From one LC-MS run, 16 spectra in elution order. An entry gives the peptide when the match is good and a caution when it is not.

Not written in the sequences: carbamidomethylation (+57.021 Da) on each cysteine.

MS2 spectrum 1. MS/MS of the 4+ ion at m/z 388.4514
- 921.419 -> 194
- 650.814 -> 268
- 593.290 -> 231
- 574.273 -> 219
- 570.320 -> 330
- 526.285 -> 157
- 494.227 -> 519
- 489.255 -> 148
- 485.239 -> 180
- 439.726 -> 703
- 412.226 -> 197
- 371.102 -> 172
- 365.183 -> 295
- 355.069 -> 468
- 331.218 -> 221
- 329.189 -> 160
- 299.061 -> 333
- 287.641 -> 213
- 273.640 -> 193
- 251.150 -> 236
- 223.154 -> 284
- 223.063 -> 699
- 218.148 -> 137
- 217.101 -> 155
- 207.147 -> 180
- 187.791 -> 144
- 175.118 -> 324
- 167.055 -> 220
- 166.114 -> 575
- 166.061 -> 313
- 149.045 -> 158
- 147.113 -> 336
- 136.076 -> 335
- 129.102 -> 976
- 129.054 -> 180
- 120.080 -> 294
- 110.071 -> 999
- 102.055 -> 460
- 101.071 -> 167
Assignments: 175.118 is y1 | 331.218 is y2 | 166.114 is y2++ | 439.726 is y7++ | 489.255 is y8++ | 650.814 is y11++ | 251.150 is b2 | 574.273 is b5 | 287.641 is b5++ | 223.154 is a2 | 102.055 is imm. E | 110.071 is imm. H | 136.076 is imm. Y
Match: LHEGHVTAYPDRR
Conf.: 90%
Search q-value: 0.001

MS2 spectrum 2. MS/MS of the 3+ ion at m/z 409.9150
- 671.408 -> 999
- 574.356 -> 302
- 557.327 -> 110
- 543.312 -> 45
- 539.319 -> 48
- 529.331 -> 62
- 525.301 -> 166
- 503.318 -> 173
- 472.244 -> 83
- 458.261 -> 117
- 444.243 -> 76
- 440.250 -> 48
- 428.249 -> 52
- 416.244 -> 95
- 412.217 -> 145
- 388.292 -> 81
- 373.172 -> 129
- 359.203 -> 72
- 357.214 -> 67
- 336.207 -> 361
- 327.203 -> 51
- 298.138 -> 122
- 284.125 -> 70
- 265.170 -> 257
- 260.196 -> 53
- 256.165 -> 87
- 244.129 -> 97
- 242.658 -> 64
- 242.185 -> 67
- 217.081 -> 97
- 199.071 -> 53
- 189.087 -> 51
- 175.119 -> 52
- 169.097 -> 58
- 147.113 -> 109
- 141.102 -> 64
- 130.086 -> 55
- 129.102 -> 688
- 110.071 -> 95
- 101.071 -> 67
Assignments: 147.113 is y1 | 260.196 is y2 | 388.292 is y3 | 503.318 is y4 | 574.356 is y5 | 671.408 is y6 | 336.207 is y6++ | 242.185 is b2 | 357.214 is b3 | 458.261 is b4 | 557.327 is b5 | 129.102 is y1-H2O | 130.086 is y1-NH3 | 327.203 is y6-H2O++ | 440.250 is b4-H2O | 539.319 is b5-H2O | 412.217 is b8-NH3++ | 529.331 is a5 | 141.102 is int PA-CO | 169.097 is int PA | 189.087 is int DT-CO | 199.071 is int DT-H2O | 217.081 is int DT | 244.129 is int KD | 284.125 is int PAD | 428.249 is int ADKL | 444.243 is int KDTV | 525.301 is int PADKL
Match: IKDTVPADKLK
Conf.: 99%
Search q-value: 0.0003

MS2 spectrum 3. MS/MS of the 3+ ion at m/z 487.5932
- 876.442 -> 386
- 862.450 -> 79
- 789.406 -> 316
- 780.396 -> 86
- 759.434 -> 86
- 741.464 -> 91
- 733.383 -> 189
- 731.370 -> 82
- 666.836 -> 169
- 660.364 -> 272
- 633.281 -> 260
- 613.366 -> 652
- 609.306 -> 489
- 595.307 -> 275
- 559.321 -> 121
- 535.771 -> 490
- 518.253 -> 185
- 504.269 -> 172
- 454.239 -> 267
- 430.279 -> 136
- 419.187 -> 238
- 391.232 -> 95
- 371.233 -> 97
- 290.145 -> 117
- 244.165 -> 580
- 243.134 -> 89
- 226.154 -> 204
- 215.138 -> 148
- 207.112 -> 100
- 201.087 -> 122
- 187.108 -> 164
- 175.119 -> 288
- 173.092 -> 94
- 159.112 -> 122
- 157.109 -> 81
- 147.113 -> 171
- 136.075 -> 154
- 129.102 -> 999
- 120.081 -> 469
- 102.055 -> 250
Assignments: 147.113 is y1 | 244.165 is y2 | 391.232 is y3 | 780.396 is y6 | 504.269 is y8++ | 454.239 is b4 | 535.771 is b9++ | 609.306 is b10++ | 129.102 is y1-H2O | 226.154 is y2-H2O | 595.307 is y10-H2O++ | 102.055 is imm. E | 120.081 is imm. F | 136.075 is imm. Y
Match: RPAEARPYEFPK
Conf.: 90%
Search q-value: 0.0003
Likely also present: VSETELAAR [z=2] - 175.119 is y1 | 187.108 is b2 | 430.279 is y4 | 559.321 is y5 | 660.364 is y6 | 789.406 is y7 | 876.442 is y8

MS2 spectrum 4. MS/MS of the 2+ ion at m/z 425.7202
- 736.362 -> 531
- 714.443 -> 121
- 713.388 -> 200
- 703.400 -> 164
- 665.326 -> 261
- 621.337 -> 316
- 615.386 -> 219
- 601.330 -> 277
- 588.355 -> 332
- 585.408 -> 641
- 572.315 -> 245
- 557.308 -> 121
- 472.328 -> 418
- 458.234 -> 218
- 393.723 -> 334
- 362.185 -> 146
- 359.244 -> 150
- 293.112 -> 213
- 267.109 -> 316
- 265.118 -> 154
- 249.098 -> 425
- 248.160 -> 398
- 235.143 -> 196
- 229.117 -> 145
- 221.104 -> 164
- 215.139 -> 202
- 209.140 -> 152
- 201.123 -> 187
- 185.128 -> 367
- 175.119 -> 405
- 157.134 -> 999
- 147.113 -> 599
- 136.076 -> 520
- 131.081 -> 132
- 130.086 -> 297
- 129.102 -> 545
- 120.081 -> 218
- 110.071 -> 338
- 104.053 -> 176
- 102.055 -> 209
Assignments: 147.113 is y1 | 248.160 is y2 | 703.400 is y6 | 129.102 is y1-H2O | 130.086 is y1-NH3 | 393.723 is precursor-CH4SO++ | 104.053 is imm. M
Match: M(ox)DNLLTK
Conf.: 90%
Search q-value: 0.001

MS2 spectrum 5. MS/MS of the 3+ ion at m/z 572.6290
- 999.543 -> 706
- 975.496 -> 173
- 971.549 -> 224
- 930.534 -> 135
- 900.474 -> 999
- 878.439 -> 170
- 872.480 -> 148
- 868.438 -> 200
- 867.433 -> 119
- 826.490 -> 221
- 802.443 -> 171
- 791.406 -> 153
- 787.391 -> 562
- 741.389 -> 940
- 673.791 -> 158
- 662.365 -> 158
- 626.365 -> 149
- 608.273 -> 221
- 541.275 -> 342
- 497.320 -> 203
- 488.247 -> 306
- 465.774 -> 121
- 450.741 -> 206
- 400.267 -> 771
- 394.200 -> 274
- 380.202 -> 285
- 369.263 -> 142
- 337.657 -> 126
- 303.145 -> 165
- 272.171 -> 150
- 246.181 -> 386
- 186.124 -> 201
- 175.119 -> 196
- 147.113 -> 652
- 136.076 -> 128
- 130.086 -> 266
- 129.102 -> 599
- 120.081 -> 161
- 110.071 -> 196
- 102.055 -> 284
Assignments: 147.113 is y1 | 400.267 is y3 | 662.365 is y5 | 791.406 is y6 | 878.439 is y7 | 975.496 is y8 | 488.247 is y8++ | 369.263 is b3 | 497.320 is b4 | 626.365 is b5 | 741.389 is b6 | 129.102 is y1-H2O | 130.086 is y1-NH3 | 120.081 is b2-NH3++ | 102.055 is imm. E
Match: RVLQEDPSEFDPRK
Conf.: 99%
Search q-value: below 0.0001
Likely also present: YRPCPLLVK [z=2] - 246.181 is y2 | 787.391 is b6 | 826.490 is y7 | 900.474 is b7 | 999.543 is b8

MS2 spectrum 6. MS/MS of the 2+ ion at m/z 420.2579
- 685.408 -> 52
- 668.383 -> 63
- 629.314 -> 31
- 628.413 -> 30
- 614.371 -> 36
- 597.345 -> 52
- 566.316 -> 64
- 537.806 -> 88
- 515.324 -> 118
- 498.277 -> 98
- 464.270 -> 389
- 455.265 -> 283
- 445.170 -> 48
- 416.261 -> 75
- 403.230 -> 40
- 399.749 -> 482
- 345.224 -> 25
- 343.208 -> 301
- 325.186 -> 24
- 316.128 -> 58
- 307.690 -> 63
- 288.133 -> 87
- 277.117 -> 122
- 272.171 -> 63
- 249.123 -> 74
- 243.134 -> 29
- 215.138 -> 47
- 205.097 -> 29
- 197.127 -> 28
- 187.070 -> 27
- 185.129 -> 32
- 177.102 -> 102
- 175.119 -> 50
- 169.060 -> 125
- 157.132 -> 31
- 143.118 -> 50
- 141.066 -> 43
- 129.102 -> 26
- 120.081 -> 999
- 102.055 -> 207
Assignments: 175.119 is y1 | 345.224 is y3 | 416.261 is y4 | 515.324 is y5 | 628.413 is y6 | 325.186 is b3
Match: NPLVAIGR
Conf.: 90%
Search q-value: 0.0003

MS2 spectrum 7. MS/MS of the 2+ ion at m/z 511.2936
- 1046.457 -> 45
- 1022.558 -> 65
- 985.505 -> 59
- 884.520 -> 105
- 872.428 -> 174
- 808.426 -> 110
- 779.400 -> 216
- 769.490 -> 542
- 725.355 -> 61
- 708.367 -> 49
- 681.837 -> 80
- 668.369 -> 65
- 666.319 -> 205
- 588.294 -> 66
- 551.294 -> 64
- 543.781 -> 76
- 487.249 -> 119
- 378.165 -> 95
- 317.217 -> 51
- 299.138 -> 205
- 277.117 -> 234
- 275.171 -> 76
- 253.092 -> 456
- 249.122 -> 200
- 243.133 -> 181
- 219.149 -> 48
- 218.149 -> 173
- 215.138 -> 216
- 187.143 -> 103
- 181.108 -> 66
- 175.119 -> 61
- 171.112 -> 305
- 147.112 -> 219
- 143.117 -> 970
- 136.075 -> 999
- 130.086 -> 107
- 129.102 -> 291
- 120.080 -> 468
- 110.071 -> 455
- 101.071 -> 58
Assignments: 175.119 is y1 | 769.490 is y7 | 884.520 is y8 | 253.092 is b2 | 110.071 is imm. H
Match: HDPLSLIAR
Conf.: 90%
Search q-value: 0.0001

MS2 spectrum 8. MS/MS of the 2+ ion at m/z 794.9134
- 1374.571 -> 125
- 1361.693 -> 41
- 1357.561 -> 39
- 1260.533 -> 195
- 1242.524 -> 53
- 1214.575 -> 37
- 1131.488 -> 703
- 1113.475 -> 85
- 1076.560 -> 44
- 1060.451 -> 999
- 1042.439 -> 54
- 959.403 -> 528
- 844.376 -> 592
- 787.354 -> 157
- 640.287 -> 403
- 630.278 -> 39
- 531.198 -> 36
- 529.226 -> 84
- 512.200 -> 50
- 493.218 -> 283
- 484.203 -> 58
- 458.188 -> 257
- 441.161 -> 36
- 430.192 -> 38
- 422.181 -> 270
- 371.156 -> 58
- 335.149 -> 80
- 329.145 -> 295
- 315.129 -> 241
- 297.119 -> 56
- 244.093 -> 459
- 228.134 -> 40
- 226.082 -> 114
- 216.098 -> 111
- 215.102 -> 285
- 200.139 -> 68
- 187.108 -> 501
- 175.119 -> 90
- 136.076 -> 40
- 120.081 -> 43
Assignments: 1076.560 is y11 | 1361.693 is y14 | 228.134 is b2 | 200.139 is a2
Match: NIADVSTAIANGDLSK
Conf.: 60%
Alternatives: other, probability 40%
Likely also present: DVNEATDGFFASCR [z=2] - 175.119 is y1 | 215.102 is b2 | 329.145 is b3 | 335.149 is y2 | 422.181 is y3 | 458.188 is b4 | 493.218 is y4 | 529.226 is b5 | 630.278 is b6 | 640.287 is y5 | 787.354 is y6 | 844.376 is y7 | 959.403 is y8 | 1060.451 is y9 | 1131.488 is y10 | 1260.533 is y11 | 1374.571 is y12

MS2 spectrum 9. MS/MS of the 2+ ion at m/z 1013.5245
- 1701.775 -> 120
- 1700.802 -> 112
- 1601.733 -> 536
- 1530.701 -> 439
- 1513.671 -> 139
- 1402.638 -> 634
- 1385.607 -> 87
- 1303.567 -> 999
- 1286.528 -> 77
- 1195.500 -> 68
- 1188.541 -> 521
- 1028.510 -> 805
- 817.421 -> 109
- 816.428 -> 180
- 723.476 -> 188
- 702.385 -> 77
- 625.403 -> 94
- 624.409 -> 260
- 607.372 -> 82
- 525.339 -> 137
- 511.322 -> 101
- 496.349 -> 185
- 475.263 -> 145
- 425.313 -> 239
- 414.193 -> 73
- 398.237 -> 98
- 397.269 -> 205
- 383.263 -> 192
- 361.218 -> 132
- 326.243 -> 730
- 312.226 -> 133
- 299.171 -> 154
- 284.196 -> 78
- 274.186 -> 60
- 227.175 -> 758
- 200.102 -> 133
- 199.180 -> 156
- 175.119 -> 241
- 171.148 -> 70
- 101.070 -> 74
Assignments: 175.119 is y1 | 274.186 is y2 | 361.218 is y3 | 475.263 is y4 | 702.385 is y6 | 816.428 is y7 | 1028.510 is y9 | 1188.541 is y10 | 1303.567 is y11 | 1402.638 is y12 | 1530.701 is y13 | 1601.733 is y14 | 1700.802 is y15 | 227.175 is b2 | 326.243 is b3 | 425.313 is b4 | 496.349 is b5 | 624.409 is b6 | 723.476 is b7 | 1286.528 is y11-NH3 | 1385.607 is y12-NH3 | 1513.671 is y13-NH3 | 199.180 is a2 | 200.102 is int AQ | 299.171 is int VAQ | 312.226 is int LVV | 383.263 is int LVVA | 398.237 is int VVAQ | 101.070 is imm. Q
Match: LLVVAQVDCPDNNLNSVR
Conf.: 99%
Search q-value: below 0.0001

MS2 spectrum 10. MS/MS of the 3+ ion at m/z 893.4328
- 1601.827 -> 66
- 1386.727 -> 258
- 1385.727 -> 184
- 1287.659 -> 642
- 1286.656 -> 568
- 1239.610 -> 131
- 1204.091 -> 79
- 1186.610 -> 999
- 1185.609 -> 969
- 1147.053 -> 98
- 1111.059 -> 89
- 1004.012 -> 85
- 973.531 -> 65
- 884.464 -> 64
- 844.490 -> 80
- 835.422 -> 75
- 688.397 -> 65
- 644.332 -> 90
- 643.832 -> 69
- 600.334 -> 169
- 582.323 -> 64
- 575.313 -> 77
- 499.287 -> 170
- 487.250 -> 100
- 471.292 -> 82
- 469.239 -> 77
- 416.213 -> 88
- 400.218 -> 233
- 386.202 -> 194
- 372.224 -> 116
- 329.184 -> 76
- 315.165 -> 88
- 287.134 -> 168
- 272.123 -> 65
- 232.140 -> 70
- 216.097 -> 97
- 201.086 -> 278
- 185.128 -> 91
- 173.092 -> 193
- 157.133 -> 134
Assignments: 835.422 is y14++ | 1004.012 is y17++ | 1111.059 is y19++ | 1204.091 is y21++ | 1239.610 is y22++ | 201.086 is b2 | 272.123 is b3 | 173.092 is a2
Match: AEAGEDVLSHPHSEEEEILFAQIK
Conf.: 60%
Alternatives: other, probability 40%
Likely also present: AISGAVTPDEGVITLEGR [z=2] - 185.128 is b2 | 232.140 is y2 | 329.184 is b4 | 400.218 is b5 | 499.287 is b6 | 575.313 is y5 | 600.334 is b7 | 688.397 is y6 | 844.490 is y8 | 973.531 is y9 | 1185.609 is y11 | 1286.656 is y12 | 1385.727 is y13

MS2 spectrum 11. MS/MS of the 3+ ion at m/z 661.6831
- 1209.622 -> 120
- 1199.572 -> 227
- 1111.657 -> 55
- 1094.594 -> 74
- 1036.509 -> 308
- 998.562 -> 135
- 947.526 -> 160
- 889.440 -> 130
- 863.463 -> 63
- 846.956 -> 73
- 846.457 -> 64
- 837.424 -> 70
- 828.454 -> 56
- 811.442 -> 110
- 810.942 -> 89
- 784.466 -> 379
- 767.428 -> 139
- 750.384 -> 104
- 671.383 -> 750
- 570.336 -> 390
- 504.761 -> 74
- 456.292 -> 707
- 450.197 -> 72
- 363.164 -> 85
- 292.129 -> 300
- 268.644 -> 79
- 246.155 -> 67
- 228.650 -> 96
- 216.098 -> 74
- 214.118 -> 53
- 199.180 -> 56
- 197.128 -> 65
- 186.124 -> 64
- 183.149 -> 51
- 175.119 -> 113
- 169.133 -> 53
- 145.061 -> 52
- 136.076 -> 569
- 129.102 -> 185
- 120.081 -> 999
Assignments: 175.119 is y1 | 246.155 is y2 | 456.292 is y4 | 228.650 is y4++ | 570.336 is y5 | 671.383 is y6 | 784.466 is y7 | 947.526 is y8 | 1094.594 is y9 | 1209.622 is y10 | 767.428 is y13++ | 810.942 is y14++ | 846.457 is y15++ | 145.061 is b2 | 292.129 is b3 | 363.164 is b4 | 450.197 is b5 | 889.440 is b9 | 1036.509 is b10 | 1199.572 is b11 | 169.133 is int PV-CO | 197.128 is int PV | 216.098 is int TN | 750.384 is int PVKDFY | 120.081 is imm. F | 136.076 is imm. Y | 811.442 is y14++ 13C | 846.956 is y15++ 13C
Match: SGFASPVKDFYLTNPIAR
Conf.: 99%
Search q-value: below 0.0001

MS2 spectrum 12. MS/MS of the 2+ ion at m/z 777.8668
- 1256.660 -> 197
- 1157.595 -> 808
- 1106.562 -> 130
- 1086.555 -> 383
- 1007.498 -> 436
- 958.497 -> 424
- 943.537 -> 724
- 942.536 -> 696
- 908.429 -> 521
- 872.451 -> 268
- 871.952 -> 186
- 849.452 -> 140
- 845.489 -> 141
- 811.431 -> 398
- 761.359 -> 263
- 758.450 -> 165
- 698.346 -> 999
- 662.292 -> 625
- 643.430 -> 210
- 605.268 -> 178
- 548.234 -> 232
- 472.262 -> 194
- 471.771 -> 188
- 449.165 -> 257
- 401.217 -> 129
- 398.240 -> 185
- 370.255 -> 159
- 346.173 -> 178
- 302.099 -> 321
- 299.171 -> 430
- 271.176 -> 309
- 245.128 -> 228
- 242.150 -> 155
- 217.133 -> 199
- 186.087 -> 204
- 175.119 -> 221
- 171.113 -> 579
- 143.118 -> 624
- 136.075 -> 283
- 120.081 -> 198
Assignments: 605.268 is y6 | 662.292 is y7 | 761.359 is y8 | 908.429 is y9 | 1007.498 is y10 | 1106.562 is y11 | 302.099 is b3 | 449.165 is b4 | 548.234 is b5 | 401.217 is int FVGP | 120.081 is imm. F
Match: DGEFVVFVGPSGCGK
Conf.: 99%
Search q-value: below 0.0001
Likely also present: AGGLVAQFLPEAPER [z=2] - 175.119 is y1 | 186.087 is b3 | 299.171 is b4 | 398.240 is b5 | 698.346 is y6 | 811.431 is y7 | 958.497 is y8 | 1086.555 is y9 | 1157.595 is y10 | 1256.660 is y11

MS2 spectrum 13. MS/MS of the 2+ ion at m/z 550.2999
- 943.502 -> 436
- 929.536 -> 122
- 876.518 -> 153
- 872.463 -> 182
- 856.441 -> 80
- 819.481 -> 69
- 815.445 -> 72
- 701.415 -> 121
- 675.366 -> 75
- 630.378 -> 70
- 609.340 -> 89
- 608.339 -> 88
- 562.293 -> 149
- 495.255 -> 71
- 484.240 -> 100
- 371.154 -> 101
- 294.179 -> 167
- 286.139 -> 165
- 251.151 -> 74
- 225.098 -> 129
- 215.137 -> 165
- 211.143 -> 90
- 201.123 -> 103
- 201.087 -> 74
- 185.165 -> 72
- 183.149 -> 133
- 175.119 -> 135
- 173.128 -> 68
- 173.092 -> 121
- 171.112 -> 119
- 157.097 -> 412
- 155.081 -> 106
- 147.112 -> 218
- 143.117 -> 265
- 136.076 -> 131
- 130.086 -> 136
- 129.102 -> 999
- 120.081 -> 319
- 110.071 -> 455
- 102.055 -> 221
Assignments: 147.112 is y1 | 294.179 is y2 | 815.445 is y6 | 872.463 is y7 | 943.502 is y8 | 157.097 is b2 | 130.086 is y1-NH3 | 129.102 is a2 | 143.117 is int VA-CO | 171.112 is int VA | 120.081 is imm. F
Match: GVAGNFFIFK
Conf.: 99%
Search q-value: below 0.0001

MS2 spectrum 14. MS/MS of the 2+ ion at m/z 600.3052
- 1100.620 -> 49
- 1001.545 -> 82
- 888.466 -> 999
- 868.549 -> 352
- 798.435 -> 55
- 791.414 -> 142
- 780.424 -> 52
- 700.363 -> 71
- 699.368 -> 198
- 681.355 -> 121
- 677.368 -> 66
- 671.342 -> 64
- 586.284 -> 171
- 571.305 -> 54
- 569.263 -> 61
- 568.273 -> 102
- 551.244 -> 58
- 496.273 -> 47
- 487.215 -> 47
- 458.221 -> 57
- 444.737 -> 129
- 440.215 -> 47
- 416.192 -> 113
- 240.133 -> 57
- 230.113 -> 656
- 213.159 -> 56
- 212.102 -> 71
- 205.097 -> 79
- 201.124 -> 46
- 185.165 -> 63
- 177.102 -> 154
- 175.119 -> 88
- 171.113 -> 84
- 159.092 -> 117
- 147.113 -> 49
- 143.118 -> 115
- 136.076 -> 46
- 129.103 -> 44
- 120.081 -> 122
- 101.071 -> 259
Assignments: 230.113 is y2 | 416.192 is y3 | 171.113 is b2 | 671.342 is b8 | 212.102 is y2-H2O | 240.133 is b3-H2O | 143.118 is a2 | 159.092 is imm. W
Match: GLSAAAEAIWPN
Conf.: 90%
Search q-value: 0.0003
Likely also present: QAADTVIVIPNQNLFR [z=3] - 175.119 is y1 | 487.215 is b5 | 586.284 is b6 | 677.368 is y5 | 699.368 is b7 | 791.414 is y6 | 798.435 is b8 | 888.466 is y7 | 1100.620 is y9

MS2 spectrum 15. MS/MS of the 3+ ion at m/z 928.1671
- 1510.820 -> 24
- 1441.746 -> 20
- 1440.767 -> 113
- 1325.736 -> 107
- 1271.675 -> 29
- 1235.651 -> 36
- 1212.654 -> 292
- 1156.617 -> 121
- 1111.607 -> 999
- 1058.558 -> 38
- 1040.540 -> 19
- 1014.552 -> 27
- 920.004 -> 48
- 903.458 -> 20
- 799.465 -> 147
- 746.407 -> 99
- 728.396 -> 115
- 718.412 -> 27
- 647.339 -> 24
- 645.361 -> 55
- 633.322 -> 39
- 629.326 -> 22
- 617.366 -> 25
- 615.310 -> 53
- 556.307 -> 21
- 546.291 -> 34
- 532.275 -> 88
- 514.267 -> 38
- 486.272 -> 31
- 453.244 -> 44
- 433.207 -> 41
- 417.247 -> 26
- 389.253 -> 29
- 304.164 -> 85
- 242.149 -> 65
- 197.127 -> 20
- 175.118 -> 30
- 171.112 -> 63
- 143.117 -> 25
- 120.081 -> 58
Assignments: 175.118 is y1 | 1325.736 is y12 | 1510.820 is y14 | 1058.558 is y19++ | 1156.617 is y21++ | 1235.651 is y23++ | 171.112 is b2 | 242.149 is b3 | 453.244 is b6-H2O | 143.117 is a2 | 120.081 is imm. F
Match: VAAAGTPVEFVMVGQGPLKEEIEALAR
Conf.: 90%
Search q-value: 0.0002
Likely also present: VGFLDLTPSQPTVDVLR [z=2] - 304.164 is b3 | 417.247 is b4 | 532.275 is b5 | 645.361 is b6 | 746.407 is b7 | 799.465 is y7 | 1014.552 is y9 | 1111.607 is y10 | 1212.654 is y11 | 1440.767 is y13

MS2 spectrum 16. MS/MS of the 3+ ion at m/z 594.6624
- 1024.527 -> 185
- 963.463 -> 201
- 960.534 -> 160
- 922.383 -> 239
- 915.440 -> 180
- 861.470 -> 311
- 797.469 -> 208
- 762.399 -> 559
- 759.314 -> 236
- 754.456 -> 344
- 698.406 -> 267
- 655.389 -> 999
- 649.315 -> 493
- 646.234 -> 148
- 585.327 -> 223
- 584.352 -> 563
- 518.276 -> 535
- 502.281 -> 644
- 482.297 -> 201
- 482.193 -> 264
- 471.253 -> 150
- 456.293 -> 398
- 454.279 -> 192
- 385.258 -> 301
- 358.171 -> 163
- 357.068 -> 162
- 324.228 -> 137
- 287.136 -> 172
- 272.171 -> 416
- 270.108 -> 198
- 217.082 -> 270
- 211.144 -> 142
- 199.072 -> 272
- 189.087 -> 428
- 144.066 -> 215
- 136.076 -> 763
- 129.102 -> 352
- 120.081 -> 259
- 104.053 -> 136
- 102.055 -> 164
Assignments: 272.171 is y2 | 385.258 is y3 | 456.293 is y4 | 584.352 is y5 | 655.389 is y6 | 754.456 is y7 | 287.136 is b3 | 358.171 is b4 | 471.253 is b5 | 915.440 is b9 | 270.108 is b3-NH3 | 102.055 is imm. E
Match: ATNALSVEELVAQALPR
Conf.: 99%
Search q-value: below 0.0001
Likely also present: DTAGDDALYVLMPM(ox)RV [z=3] - 217.082 is b2 | 518.276 is y4 | 646.234 is b7 | 649.315 is y5 | 759.314 is b8 | 762.399 is y6 | 861.470 is y7 | 922.383 is b9 | 1024.527 is y8

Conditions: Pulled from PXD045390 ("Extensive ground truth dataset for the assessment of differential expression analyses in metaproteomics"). Proteins were digested with trypsin. The instrument in this experiment was Orbitrap Exploris 480; ions were fragmented by HCD.